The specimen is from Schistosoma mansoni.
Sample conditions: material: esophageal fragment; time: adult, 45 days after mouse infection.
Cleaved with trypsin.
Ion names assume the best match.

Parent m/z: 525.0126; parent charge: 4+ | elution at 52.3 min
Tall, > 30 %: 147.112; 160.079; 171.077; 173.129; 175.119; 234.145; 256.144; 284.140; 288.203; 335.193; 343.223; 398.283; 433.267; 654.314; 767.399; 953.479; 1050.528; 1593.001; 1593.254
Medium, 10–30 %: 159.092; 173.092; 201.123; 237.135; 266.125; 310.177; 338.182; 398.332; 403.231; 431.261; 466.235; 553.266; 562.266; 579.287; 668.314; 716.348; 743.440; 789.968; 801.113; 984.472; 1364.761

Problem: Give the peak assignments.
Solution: 147.112 y1 +K, 234.145 y2 +S, 335.193 y3 +T, 466.235 y4 +M, 553.266 y5 +S, 654.314 y6 +T, 767.399 y7 +I, 953.479 y8 +W, 1050.528 y9 +P, 668.314 b6, 338.182 internal TVH, 716.348 internal PWITSM

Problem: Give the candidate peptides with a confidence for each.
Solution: MTVHQALEHPWITSMTSK, high

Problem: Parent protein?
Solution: Titin (A0A5K4F423), residues 7663 to 7680.

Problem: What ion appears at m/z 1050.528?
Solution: Peak at m/z 1050.528, assigned y9: the last 9 residues (PWITSMTSK), charge 1+.

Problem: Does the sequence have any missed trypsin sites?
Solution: None were missed.

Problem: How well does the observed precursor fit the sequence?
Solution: From the calculated m/z, 525.0119, an error of +1.4 ppm follows.